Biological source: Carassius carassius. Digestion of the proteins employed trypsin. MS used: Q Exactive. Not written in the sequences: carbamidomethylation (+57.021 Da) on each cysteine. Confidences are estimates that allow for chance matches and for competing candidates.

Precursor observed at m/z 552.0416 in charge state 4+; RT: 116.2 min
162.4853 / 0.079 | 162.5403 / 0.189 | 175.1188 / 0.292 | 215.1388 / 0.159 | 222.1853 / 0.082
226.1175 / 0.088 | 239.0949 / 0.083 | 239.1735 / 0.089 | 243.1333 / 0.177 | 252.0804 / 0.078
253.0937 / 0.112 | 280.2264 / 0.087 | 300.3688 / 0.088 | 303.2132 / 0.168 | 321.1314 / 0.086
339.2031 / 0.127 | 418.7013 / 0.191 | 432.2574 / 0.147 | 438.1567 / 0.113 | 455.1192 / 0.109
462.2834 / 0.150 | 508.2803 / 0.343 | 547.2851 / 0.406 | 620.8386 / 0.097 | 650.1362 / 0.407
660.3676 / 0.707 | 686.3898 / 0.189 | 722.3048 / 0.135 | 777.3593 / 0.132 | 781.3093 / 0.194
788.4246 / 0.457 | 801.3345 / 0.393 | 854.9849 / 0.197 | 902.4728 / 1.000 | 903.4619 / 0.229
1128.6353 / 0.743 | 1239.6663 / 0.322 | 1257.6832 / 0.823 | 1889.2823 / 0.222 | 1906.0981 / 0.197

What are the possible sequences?
NNMHPQLLEILNQLDEKR
Confidence: 0.99

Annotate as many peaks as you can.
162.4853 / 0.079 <?> | 162.5403 / 0.189 <?> | 175.1188 / 0.292 <y1> | 215.1388 / 0.159 <int LE-CO> | 222.1853 / 0.082 <?>
226.1175 / 0.088 <int PQ> | 239.0949 / 0.083 <?> | 239.1735 / 0.089 <?> | 243.1333 / 0.177 <int LE> | 252.0804 / 0.078 <?>
253.0937 / 0.112 <?> | 280.2264 / 0.087 <?> | 300.3688 / 0.088 <?> | 303.2132 / 0.168 <y2> | 321.1314 / 0.086 <?>
339.2031 / 0.127 <int PQL> | 418.7013 / 0.191 <?> | 432.2574 / 0.147 <y3> | 438.1567 / 0.113 <?> | 455.1192 / 0.109 <?>
462.2834 / 0.150 <?> | 508.2803 / 0.343 <y8^2> | 547.2851 / 0.406 <y4> | 620.8386 / 0.097 <y10-NH3^2> | 650.1362 / 0.407 <?>
660.3676 / 0.707 <y5> | 686.3898 / 0.189 <?> | 722.3048 / 0.135 <b6> | 777.3593 / 0.132 <?> | 781.3093 / 0.194 <?>
788.4246 / 0.457 <y6> | 801.3345 / 0.393 <?> | 854.9849 / 0.197 <y14^2> | 902.4728 / 1.000 <y7> | 903.4619 / 0.229 <?>
1128.6353 / 0.743 <y9> | 1239.6663 / 0.322 <y10-H2O> | 1257.6832 / 0.823 <y10> | 1889.2823 / 0.222 <?> | 1906.0981 / 0.197 <?>

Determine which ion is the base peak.
m/z 902.4728 is due to y7, that is, the last 7 residues (NQLDEKR), charge 1+.

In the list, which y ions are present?
y1, y2, y3, y4, y5, y6, y7, y8, y9, y10 and y14.

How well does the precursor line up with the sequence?
The computed m/z is 552.0416; the error is therefore 0.0 ppm.

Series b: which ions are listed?
b6.